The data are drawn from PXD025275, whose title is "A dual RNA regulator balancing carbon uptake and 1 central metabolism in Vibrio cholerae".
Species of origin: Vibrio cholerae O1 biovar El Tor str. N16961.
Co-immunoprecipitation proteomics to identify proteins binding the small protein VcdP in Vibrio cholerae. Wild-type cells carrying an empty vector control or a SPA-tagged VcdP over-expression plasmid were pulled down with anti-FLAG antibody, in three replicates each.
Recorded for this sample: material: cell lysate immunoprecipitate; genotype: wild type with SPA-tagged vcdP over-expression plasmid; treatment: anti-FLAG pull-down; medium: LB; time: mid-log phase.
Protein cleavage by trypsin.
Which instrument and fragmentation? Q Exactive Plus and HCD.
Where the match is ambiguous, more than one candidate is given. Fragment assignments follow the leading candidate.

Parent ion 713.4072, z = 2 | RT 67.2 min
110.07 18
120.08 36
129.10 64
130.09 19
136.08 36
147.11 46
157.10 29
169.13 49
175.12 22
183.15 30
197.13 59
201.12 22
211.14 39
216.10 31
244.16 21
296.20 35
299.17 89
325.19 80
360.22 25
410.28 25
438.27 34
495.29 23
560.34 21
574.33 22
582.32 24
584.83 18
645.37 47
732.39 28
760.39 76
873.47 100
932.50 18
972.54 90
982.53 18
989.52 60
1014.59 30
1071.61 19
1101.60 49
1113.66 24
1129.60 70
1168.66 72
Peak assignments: y1 175.12, y6 574.33, y7 645.37, y8 760.39, y9 873.47, y10 972.54, y11 1071.61, y12 1168.66, y12^2 584.83, b2 157.10, a2 129.10, int. PVV 296.20, int. AGLG 299.17
Assignment: GVTPVVLDATAGLGR (99%)
Mods: none | Formula: C62H108N18O20 | Theoretical neutral mass: 1424.7987 Da | Error: +0.8 ppm | Share of listed intensity explained: 42% | Bonds covered: 9 of 14